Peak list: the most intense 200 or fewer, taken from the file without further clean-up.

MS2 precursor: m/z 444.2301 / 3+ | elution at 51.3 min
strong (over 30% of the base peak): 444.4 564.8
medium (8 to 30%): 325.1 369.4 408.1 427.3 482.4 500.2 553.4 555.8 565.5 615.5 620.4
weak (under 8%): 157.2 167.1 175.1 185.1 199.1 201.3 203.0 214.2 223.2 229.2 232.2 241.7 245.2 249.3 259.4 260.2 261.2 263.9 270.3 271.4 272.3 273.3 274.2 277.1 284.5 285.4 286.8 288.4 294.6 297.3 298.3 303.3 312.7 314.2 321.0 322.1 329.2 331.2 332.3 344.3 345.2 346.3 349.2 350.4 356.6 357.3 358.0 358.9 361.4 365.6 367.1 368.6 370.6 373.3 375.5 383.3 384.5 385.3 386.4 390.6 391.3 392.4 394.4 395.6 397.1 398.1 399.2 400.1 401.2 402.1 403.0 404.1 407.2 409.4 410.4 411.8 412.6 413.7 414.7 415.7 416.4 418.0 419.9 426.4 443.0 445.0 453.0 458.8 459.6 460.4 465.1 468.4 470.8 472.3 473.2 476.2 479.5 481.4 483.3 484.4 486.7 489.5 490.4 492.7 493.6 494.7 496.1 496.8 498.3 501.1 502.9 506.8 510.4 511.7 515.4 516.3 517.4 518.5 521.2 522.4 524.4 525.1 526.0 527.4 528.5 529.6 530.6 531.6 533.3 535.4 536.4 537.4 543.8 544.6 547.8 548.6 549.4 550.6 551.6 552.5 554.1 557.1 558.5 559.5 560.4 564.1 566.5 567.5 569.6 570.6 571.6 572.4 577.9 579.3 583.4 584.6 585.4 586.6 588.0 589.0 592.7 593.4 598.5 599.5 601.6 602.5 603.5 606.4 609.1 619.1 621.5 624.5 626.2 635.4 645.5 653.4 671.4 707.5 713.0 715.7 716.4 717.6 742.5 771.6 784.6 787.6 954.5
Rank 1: TTEDLFAAIH(+57.02)R (75%)
Observed mass: 1329.668 Da
Labelled peaks:
- y2+, 369.4
- y3+, 482.4
- y3+ isotope, 483.3
- y8++, 500.2
- y4+, 553.4
- y9-H2O++, 555.8
- y9++, 564.8
- y10++, 615.5
- y5+, 624.5

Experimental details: The study covers Mus musculus and Rattus norvegicus. Sample conditions: material: brain membrane fraction; treatment: affinity purification with anti-RTN4R; method: Orbitrap Elite, CID top10. Protease: trypsin. Expect fragment mass errors of up to 0.5 m/z.